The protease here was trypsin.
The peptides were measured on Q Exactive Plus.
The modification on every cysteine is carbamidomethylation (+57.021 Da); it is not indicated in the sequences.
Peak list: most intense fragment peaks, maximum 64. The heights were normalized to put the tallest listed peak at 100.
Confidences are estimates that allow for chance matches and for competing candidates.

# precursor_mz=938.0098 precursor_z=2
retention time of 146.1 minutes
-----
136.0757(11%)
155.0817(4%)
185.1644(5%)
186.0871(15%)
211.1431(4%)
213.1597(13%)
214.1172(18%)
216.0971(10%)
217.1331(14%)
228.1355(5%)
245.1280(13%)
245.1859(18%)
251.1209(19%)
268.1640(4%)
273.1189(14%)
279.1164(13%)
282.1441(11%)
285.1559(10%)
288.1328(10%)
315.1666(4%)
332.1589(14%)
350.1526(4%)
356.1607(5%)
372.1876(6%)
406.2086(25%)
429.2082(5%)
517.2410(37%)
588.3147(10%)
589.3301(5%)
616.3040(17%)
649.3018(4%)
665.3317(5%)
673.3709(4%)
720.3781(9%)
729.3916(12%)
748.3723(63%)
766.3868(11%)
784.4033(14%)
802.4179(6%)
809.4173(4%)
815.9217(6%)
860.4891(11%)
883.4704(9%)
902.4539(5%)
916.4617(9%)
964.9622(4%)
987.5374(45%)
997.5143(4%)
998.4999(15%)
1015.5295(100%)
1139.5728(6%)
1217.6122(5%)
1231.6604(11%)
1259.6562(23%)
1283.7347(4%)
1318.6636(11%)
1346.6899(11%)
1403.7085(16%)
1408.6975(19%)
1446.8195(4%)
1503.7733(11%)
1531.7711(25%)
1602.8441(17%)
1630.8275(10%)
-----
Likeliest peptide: VNTNYRPGLPFSGQVLL - confident
Modified residues: none
Chemical formula: C86H135N23O24
Calculated mass: 1874.0050 Da
Precursor error: +0.0 ppm
Bonds covered: 12 of 16
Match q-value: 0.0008
Neutral mass: 1874.005 Da
Cleavage: one end was not made by the enzyme
Residues the ladder does not order: V1-N2, P7-G8, P10-F11
Peak assignments:
y2+ 245.1859
y8+ 860.4891
y12+ 1283.7347
y13+ 1446.8195
b2+ 214.1172
b3+ 315.1666
b4+ 429.2082
b6+ 748.3723
b8+ 902.4539
b9+ 1015.5295
b11+ 1259.6562
b12+ 1346.6899
b13+ 1403.7085
b14+ 1531.7711
b14++ 766.3868
b15+ 1630.8275
b15++ 815.9217
b9-H2O+ 997.5143
b9-NH3+ 998.4999
b12-NH3++ 665.3317
a6+ 720.3781
a9+ 987.5374
a11+ 1231.6604
a14+ 1503.7733
a15+ 1602.8441
PG internal 155.0817
VL-CO internal 185.1644
GQ internal 186.0871
LP internal 211.1431
VL internal 213.1597
NT internal 216.0971
PF-CO internal 217.1331
QV internal 228.1355
PF internal 245.1280
PGL internal 268.1640
SGQ internal 273.1189
GQV internal 285.1559
PFS internal 332.1589
SGQV internal 372.1876
PFSGQ internal 517.2410
immonium Y 136.0757